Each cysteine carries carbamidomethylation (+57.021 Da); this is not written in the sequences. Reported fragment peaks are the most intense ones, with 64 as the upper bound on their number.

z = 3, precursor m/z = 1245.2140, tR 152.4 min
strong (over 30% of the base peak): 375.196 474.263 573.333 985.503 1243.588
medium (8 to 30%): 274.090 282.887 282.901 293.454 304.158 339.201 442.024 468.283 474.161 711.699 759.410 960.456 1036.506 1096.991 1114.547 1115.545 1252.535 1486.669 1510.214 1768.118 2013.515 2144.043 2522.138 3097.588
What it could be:
1. NGDGFIDLQEYIGDMFTSEDNEEEPEWVVAER | 90%
Calculated monoisotopic mass: 3732.6050 Da; Precursor error: +4.1 ppm; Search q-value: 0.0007; Source protein: Calumenin a (CALU, A0A671UDV4); Position in protein: 203-234; Protein's organism: Sparus aurata; Neutral mass: 3732.620 Da
Interpreted peaks:
985.503	y8
474.263	y4
1243.588	y10
375.196	y3
573.333	y5
1115.545	y9 isotope
1114.547	y9
759.410	y6
474.161	b5-NH3
1252.535	b11
1486.669	y12
304.158	y2

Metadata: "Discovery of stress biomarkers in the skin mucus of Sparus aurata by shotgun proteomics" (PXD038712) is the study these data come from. Taxon: Sparus aurata. Recorded for this sample: material: skin mucus; treatment: hypoxia. For digestion, trypsin was used. Instrument of acquisition: Q Exactive.